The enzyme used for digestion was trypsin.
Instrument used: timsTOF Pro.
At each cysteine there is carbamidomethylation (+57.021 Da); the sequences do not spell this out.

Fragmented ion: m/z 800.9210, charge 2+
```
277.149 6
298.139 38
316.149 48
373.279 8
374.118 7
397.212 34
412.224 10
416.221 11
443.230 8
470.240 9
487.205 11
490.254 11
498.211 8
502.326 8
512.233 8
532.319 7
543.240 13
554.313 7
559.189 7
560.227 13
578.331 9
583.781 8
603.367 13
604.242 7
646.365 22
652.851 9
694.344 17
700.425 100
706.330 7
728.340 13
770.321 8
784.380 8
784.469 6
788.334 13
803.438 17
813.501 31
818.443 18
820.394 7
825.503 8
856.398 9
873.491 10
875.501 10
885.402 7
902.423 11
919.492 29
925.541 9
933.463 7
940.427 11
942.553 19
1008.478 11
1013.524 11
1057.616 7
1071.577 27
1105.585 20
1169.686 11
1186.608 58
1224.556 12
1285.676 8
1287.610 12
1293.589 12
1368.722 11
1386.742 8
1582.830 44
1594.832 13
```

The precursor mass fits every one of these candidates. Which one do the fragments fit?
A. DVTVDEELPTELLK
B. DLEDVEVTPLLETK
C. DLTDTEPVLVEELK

Candidate A: DVTVDEELPTELLK. b and y ions matched in the spectrum: 12 for A, 2 for B and 0 for C.

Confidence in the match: 0.99
Peak assignments: y3 at 373.28, y4 at 502.33, y5 at 603.37, y6 at 700.43, y7 at 813.50, y8 at 942.55, y9 at 1071.58, y10 at 1186.61, y11 at 1285.68, y12 at 1386.74, b3 at 316.15, b7 at 788.33, y8-NH3 at 925.54, y12-H2O at 1368.72, b3-H2O at 298.14, b4-H2O at 397.21, b5-H2O at 512.23, b7-H2O at 770.32, int. DEE at 374.12, int. DEEL at 487.21, int. PTELL at 554.31